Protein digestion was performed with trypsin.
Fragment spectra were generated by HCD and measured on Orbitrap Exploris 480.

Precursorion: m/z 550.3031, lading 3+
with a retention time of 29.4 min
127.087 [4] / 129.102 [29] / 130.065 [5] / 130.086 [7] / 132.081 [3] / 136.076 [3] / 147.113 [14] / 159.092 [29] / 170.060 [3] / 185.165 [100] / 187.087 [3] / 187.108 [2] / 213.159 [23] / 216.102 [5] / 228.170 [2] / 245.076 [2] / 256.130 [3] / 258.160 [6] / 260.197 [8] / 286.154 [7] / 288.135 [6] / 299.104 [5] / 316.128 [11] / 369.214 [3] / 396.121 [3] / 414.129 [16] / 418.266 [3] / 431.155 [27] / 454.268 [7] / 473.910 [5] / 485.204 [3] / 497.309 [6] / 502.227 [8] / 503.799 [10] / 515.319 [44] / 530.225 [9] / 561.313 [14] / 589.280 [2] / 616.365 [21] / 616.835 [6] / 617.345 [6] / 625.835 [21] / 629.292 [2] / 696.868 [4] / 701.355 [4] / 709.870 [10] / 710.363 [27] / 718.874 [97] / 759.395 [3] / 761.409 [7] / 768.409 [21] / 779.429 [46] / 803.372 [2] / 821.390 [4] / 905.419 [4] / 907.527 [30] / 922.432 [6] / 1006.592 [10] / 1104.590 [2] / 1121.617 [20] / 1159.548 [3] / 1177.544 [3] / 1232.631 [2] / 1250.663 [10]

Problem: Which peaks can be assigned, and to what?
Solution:
y1: 147.11
y2: 260.20
y4: 418.27
y5: 515.32
y5^2: 258.16
y6: 616.37
y7: 779.43
y8: 907.53
y8^2: 454.27
y9: 1006.59
y9^2: 503.80
y10: 1121.62
y10^2: 561.31
y11: 1250.66
y11^2: 625.84
y12^2: 718.87
y13^2: 768.41
b2: 213.16
y1-18: 129.10
y1-17: 130.09
y5-18: 497.31
y10-17: 1104.59
y11-18^2: 616.84
y12-18^2: 709.87
y12-17^2: 710.36
a2: 185.17
VK internal: 228.17
ED internal: 245.08
TPG internal: 256.13
VW internal: 286.15
WE-28 internal: 288.14
WE internal: 316.13
PGTL internal: 369.21
WED internal: 431.16
VWED internal: 530.23
imm(Y): 136.08
imm(W): 159.09

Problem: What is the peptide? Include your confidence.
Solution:
1) LVWEDVKYTPGTLK, almost certain

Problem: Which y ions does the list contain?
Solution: y1, y2, y4, y5, y6, y7, y8, y9, y10, y11, y12 and y13.

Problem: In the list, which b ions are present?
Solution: b2.

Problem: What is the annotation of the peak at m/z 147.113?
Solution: m/z 147.113 corresponds to y1, i.e. the last residue (K), charge 1+.